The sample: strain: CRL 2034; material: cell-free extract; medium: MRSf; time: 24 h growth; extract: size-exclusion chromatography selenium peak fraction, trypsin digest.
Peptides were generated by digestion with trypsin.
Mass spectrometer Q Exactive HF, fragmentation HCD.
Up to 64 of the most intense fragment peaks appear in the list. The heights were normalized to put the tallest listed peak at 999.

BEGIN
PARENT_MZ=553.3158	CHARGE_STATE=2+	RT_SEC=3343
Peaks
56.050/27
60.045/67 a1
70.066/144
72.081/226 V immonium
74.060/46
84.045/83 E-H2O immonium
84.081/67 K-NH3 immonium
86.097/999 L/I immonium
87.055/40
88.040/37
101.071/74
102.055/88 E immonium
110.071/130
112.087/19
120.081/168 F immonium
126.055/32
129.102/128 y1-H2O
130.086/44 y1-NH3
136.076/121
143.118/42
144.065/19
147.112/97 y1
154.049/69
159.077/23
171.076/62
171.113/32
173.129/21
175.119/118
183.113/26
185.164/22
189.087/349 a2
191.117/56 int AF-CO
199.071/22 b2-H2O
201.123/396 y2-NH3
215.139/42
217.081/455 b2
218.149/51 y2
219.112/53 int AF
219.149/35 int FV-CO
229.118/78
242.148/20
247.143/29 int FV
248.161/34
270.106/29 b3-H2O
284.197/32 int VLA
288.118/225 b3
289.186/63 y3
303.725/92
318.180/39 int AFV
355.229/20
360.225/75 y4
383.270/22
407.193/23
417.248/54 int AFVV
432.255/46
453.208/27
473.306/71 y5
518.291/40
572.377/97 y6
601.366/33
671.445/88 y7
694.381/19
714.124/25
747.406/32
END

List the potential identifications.
SEAFVVLAAAK - firm